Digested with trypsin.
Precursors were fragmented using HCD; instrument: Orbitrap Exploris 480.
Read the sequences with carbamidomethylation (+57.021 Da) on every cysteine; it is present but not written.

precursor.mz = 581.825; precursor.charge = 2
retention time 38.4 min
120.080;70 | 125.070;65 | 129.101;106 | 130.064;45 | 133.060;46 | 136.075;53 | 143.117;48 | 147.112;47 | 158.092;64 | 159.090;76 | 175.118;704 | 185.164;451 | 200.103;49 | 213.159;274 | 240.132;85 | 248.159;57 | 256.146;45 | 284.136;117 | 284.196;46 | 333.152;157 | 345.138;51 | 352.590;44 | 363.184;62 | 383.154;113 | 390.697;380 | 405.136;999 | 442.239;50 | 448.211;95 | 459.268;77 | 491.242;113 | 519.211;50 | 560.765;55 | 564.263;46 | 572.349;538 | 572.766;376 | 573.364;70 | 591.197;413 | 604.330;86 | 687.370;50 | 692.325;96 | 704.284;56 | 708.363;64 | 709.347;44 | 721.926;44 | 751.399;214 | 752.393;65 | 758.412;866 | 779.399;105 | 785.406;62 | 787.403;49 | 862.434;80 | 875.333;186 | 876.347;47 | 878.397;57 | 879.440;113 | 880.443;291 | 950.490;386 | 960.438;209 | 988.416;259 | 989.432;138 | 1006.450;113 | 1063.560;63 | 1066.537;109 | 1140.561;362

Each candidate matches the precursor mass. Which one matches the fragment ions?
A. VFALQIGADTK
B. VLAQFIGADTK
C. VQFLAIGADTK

Final answer: B, VLAQFIGADTK.

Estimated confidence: 99%
Assignments: 147.112: y1, 248.159: y2, 363.184: y3, 491.242: y5, 604.330: y6, 751.399: y7, 879.440: y8, 950.490: y9, 1063.560: y10, 213.159: b2, 284.196: b3, 129.101: y1-H2O, 862.434: y8-NH3, 185.164: a2, 120.080: Imm-F